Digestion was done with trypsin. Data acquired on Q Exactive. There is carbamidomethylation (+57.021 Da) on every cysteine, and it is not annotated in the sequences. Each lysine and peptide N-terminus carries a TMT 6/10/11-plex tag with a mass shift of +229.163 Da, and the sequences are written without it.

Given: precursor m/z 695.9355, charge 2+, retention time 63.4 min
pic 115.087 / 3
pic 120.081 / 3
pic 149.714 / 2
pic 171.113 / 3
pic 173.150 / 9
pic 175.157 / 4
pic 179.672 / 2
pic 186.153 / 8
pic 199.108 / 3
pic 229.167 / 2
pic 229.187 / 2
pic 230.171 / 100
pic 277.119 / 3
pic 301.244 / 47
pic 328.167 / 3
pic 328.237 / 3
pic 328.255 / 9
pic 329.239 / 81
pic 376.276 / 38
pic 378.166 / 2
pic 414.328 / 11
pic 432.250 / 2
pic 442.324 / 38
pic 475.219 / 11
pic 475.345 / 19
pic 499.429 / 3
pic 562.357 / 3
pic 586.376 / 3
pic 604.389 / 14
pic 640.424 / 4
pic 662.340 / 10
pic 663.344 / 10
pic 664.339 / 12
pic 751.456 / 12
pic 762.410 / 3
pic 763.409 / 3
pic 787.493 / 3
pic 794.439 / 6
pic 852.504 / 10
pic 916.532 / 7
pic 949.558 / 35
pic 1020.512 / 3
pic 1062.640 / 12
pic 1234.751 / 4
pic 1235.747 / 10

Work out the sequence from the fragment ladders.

Since the precursor at m/z 695.9355 has charge 2+, its neutral mass is 1389.856 Da.

y ions: C-terminus first, starting mass water plus a proton (19.018):
y1 376.276: +357.258 = K(+229.16)
y2 475.345: +99.069 = V
y3 604.389: +129.044 = E
y4 751.456: +147.067 = F
y5 852.504: +101.048 = T
y6 949.558: +97.054 = P
y7 1062.640: +113.082 = L/I
Intact peptide (MH+) less the final y ion: 328.22 = V with the terminal +229.16

b ladder from the N-terminus, baseline proton = 1.007:
b1 329.239: +328.232 = V with the terminal +229.16
b2 442.324: +113.085 = L/I
b4 640.424: +198.100 = tentatively P + T, order unknown
b5 787.493: +147.069 = F
b6 916.532: +129.039 = E
(MH+ - H2O) less the final b ion: 456.32 = tentatively K(+229.16) + V, order unknown

With a calculated mass of 1389.864 Da, VLPTFEVK is the matched peptide. Caveat: nothing in these steps tells L from I.

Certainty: secure, 99%
What each peak is:
* 376.276 = y1
* 475.345 = y2
* 604.389 = y3
* 751.456 = y4
* 852.504 = y5
* 949.558 = y6
* 1062.640 = y7
* 329.239 = b1
* 442.324 = b2
* 640.424 = b4
* 787.493 = b5
* 916.532 = b6
* 586.376 = y3-18
* 301.244 = a1
* 414.328 = a2
* 171.113 = int. PT-28
* 199.108 = int. PT
* 277.119 = int. FE
* 378.166 = int. TFE
* 475.219 = int. PTFE
* 120.081 = imm(F)
* 230.171 = whole tag